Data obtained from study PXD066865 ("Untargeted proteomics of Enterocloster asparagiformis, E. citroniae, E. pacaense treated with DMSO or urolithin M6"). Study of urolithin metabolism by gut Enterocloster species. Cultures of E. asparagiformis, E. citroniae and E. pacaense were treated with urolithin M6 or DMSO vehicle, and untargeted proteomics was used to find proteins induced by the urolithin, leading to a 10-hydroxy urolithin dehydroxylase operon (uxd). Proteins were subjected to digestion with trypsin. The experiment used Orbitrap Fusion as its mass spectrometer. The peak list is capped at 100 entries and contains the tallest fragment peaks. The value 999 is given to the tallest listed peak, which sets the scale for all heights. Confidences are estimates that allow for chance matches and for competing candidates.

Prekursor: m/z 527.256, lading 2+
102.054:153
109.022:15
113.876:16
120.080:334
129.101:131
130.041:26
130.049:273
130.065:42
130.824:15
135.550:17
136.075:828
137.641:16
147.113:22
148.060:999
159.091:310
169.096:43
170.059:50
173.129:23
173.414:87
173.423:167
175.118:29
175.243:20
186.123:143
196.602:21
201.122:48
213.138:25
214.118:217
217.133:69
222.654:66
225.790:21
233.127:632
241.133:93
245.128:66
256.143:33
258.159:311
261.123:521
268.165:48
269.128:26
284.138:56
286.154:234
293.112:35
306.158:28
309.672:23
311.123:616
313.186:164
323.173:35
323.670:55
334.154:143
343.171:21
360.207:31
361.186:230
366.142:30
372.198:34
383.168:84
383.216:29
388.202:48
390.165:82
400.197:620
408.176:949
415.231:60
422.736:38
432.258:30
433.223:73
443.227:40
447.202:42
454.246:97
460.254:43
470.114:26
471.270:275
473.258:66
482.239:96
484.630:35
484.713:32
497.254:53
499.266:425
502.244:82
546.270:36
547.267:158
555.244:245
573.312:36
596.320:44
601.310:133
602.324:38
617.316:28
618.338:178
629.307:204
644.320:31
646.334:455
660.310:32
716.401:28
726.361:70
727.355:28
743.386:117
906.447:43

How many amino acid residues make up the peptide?
The peptide is 8 residues long.

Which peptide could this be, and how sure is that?
WVNVFPYE (confident, 99%)

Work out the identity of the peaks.
* 102.054 = Imm-E
* 120.080 = Imm-F
* 130.049 = y1-H2O
* 136.075 = Imm-Y
* 148.060 = y1
* 159.091 = Imm-W
* 186.123 = int VN-CO
* 214.118 = int VN
* 217.133 = int FP-CO
* 233.127 = int PY-CO
* 245.128 = int FP
* 258.159 = a2
* 261.123 = int PY
* 286.154 = b2
* 293.112 = y2-H2O
* 311.123 = y2
* 313.186 = int VNV
* 361.186 = int NVF
* 372.198 = a3
* 383.168 = b3-NH3
* 390.165 = y3-H2O
* 400.197 = b3
* 408.176 = y3
* 460.254 = int VNVF
* 471.270 = a4
* 482.239 = b4-NH3
* 499.266 = b4
* 555.244 = y4
* 618.338 = a5
* 629.307 = b5-NH3
* 646.334 = b5
* 726.361 = b6-NH3
* 743.386 = b6
* 906.447 = b7

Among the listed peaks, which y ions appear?
y1, y2, y3 and y4.

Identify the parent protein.
Aminoglycoside phosphotransferase domain-containing protein (CLOSTASPAR_00705, C0CUL3, [Clostridium] asparagiforme), residues 242 to 249.

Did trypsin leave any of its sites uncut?
There are none.